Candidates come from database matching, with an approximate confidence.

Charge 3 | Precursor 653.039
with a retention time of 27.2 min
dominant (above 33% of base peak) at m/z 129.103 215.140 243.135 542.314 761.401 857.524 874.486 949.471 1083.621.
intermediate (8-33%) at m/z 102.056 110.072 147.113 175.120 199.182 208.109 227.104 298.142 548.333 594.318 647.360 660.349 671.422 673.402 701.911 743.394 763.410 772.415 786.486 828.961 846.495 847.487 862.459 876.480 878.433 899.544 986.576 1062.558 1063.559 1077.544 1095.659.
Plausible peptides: {"RFVAGETLPEALEQIKR": "very strong"}
Modified residues: none
Elemental formula: C87H145N25O26
Intensity explained: 51%
Cleavages seen: 8 of 16
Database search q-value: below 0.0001
Source protein: proline dehydrogenase (DEACI_1913, A0A8S0W7X8)
Position in protein: 32-48
Taxon: Acididesulfobacillus acetoxydans
Precursor neutral mass: 1956.095 Da
Order not shown by the fragments: R1-E6, E13-K16
Peak assignments:
mz,ion
102.056,imm. E
175.120,y1
215.140,TL internal
227.104,PE internal
298.142,PEA internal
542.314,y9(2+)
647.360,precursor-NH3(3+)
660.349,b6
673.402,y5
743.394,b7-H2O
761.401,b7
786.486,y6
857.524,y7
874.486,b8
986.576,y8
1083.621,y9
Probable co-eluting peptide: ELIADSVEVMAK [z=2] - y1 147.113, b2 243.135, y7 763.410, y8 878.433, y9 949.471, y10 1062.558

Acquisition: The sample analysed here came from Acididesulfobacillus acetoxydans. Proteins were subjected to digestion with trypsin. Acquired on Orbitrap Exploris 480 with HCD.